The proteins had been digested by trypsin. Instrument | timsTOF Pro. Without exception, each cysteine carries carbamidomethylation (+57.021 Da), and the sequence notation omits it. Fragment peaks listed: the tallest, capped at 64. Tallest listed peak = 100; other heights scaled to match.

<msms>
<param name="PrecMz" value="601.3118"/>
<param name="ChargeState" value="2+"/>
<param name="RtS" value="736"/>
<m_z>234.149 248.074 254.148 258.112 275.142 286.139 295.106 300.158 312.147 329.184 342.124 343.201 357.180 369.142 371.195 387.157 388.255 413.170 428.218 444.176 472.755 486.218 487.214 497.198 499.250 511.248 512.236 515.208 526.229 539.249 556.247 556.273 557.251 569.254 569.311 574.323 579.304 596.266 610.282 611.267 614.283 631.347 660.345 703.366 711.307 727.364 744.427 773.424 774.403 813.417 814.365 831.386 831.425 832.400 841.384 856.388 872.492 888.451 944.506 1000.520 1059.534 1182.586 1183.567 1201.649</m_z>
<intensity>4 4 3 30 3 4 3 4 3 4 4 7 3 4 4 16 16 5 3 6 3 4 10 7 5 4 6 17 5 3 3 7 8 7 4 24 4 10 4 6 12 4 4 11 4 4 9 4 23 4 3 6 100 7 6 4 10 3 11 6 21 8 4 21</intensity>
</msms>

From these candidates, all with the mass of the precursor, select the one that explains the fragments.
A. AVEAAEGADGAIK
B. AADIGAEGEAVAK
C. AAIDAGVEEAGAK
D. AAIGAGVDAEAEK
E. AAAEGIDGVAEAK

Candidate B, AADIGAEGEAVAK.

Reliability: almost certain
Identified fragments: 388.255 -> y4, 574.323 -> y6, 703.366 -> y7, 774.403 -> y8, 831.425 -> y9, 944.506 -> y10, 472.755 -> y10^2+, 1059.534 -> y11, 258.112 -> b3, 371.195 -> b4, 428.218 -> b5, 499.250 -> b6, 814.365 -> b9, 813.417 -> y9-18, 610.282 -> b7-18, 343.201 -> a4, 286.139 -> internal DIG, 300.158 -> internal ADI, 357.180 -> internal ADIG